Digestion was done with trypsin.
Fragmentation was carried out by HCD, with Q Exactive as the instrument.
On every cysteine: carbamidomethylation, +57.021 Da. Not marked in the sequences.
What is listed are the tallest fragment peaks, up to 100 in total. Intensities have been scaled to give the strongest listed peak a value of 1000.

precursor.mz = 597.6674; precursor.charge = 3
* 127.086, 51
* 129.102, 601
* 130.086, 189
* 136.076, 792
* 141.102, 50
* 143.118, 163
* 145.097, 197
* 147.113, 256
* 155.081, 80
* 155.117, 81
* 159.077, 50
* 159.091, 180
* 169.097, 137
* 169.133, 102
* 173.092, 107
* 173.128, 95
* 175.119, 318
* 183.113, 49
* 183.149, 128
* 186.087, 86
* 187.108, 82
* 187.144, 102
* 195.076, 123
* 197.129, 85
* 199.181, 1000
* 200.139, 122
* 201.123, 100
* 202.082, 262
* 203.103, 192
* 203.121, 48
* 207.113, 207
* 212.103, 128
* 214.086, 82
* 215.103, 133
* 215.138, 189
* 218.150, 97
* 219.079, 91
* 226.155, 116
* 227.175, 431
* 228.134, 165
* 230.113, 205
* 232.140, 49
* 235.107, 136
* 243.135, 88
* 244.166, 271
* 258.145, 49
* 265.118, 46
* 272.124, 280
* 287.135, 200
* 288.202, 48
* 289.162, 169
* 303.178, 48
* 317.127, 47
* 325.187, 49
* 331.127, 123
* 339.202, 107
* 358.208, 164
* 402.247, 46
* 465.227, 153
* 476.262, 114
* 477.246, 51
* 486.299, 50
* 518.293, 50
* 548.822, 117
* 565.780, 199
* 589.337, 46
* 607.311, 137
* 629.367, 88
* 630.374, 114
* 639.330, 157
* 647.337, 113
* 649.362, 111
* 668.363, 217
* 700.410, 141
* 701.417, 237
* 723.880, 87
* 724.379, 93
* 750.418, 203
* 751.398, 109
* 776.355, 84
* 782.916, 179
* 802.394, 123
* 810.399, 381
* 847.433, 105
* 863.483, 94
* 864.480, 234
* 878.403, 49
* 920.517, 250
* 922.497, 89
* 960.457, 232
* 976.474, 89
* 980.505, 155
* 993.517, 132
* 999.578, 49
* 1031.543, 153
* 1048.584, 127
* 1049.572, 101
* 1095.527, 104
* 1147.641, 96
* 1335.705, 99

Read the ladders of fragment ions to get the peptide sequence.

A neutral mass of 1789.980 Da follows from the precursor at m/z 597.6674 with charge 3+.

Beginning at water plus a proton (19.018), read the y ions from the C-terminus:
y1 147.113: +128.095 = K
y2 244.166: +97.053 = P
y3 358.208: +114.042 = N
y4 486.299: +128.091 = K
y5 649.362: +163.063 = Y
y6 750.418: +101.056 = T
y7 863.483: +113.065 = L/I
y8 920.517: +57.034 = G
y9 1048.584: +128.067 = Q
y10 1147.641: +99.057 = V
y12 1335.705: +188.064 = possibly G + M, or S + T (order not shown)
End of the y ladder to MH+: 455.28 = a stretch of undetermined residues

What the steps support is [gap 455.28][gap 188.064]VQGLTYKNPK; they leave the rest open. Leu and Ile weigh the same, so both are written L.

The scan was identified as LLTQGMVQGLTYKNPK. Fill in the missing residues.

Gap 455.28 -> LLTQ (455.274)
Gap 188.064 -> GM (188.062)
Peptide mass: 1789.976 Da (calculated).

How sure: very strong
Ion assignments: 199.181 = a2, 136.076 = imm(Y), 129.102 = y1-H2O, 227.175 = b2, 244.166 = y2, 147.113 = y1, 920.517 = y8, 668.363 = y12^2+, 750.418 = y6, 287.135 = internal TQG, 130.086 = y1-NH3, 782.916 = y14^2+, 358.208 = y3, 1031.543 = y9-NH3, 1048.584 = y9, 226.155 = y2-H2O, 649.362 = y5, 1335.705 = y12, 1147.641 = y10, 863.483 = y7, 724.379 = y13-NH3^2+ 13C, 723.880 = y13-NH3^2+, 486.299 = y4, 325.187 = y5^2+, 317.127 = internal QGM
Further peaks fit a co-eluting peptide: SNEYANLLGGR/2 at m/z 597.30, with 175.119 = y1, 202.082 = b2, 232.140 = y2, 289.162 = y3, 331.127 = b3, 402.247 = y4, 700.410 = y7